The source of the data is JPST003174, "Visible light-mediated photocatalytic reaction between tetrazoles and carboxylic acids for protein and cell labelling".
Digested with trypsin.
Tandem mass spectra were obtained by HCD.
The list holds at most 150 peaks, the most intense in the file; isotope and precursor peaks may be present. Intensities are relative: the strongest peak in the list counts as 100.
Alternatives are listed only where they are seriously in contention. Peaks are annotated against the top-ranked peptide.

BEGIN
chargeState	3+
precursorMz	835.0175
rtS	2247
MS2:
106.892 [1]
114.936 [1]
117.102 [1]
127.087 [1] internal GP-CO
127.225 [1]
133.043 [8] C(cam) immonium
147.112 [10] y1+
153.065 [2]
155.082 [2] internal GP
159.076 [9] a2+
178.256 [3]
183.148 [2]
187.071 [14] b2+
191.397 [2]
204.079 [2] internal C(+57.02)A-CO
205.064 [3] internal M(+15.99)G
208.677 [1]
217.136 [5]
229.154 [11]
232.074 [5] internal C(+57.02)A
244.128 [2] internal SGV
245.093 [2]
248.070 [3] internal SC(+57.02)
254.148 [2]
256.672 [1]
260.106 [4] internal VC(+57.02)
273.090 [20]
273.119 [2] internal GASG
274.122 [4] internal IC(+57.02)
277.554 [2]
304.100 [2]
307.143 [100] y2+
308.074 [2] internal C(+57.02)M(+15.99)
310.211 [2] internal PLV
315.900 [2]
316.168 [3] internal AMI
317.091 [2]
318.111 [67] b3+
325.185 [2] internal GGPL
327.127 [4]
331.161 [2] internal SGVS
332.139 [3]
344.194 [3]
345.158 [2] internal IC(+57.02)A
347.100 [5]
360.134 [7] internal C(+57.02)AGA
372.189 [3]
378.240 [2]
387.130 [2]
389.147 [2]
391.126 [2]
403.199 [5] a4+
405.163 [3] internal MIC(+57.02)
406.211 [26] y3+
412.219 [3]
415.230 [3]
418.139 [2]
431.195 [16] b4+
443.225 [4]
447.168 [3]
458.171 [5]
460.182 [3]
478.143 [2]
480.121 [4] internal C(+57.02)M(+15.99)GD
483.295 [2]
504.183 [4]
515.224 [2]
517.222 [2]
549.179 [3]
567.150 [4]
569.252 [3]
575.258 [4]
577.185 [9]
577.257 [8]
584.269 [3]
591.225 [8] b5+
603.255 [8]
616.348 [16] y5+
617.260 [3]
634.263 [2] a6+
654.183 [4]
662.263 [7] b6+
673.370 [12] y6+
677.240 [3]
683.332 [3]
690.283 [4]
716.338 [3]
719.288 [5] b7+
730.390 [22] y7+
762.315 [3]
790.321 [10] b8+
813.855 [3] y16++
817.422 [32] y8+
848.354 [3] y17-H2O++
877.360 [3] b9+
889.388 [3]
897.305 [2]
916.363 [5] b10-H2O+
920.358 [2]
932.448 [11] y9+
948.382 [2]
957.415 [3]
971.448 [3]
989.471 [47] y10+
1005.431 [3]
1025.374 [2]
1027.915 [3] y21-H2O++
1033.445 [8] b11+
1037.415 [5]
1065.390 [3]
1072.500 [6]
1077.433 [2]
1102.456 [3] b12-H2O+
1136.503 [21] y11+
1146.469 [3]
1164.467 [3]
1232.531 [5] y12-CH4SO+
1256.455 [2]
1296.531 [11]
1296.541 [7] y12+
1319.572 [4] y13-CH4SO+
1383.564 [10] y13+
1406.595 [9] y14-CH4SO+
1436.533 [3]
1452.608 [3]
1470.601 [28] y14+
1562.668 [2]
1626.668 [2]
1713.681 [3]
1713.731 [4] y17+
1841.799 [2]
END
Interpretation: DAMIC(+57.02)AGASGVSSC(+57.02)M(+15.99)GDSGGPLVC(+57.02)K 0.99
Modified residues: carbamidomethylation on C5, carbamidomethylation on C14, oxidation on M15 and carbamidomethylation on C24
Monoisotopic mass: 2502.0317 Da
Precursor error: -0.4 ppm
Intensity explained: 69%
Backbone bonds with an ion: 21 of 24
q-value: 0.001
Neutral mass: 2502.031 Da